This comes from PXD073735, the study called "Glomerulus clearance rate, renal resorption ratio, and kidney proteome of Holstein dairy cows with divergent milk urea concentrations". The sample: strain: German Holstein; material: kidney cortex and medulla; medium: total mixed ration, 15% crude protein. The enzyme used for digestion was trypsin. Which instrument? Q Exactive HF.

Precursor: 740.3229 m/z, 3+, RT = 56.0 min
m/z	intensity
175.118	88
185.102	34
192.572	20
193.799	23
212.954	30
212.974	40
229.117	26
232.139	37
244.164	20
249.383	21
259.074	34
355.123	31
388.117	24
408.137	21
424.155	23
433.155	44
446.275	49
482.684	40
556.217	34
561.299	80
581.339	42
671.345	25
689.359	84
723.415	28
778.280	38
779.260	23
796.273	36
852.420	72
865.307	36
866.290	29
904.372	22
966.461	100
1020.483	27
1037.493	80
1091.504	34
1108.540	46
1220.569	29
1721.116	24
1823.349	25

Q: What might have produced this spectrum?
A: EM[Oxidation]EENFSVEAANYQDTIGR - very strong

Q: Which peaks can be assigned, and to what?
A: 175.118 y1 | 232.139 y2 | 446.275 y4 | 561.299 y5 | 689.359 y6 | 852.420 y7 | 966.461 y8 | 1037.493 y9 | 1108.540 y10 | 796.273 b6 | 671.345 y6-18 | 1020.483 y9-17 | 1091.504 y10-17 | 1220.569 y11-17 | 259.074 b2-18 | 388.117 b3-18 | 778.280 b6-18 | 779.260 b6-17 | 865.307 b7-18 | 866.290 b7-17 | 229.117 int. VE

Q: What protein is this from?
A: Vimentin (VIM, P48616), residues 346 to 364.

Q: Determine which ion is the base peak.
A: The ion y8 accounts for m/z 966.461: the last 8 residues (NYQDTIGR), charge 1+.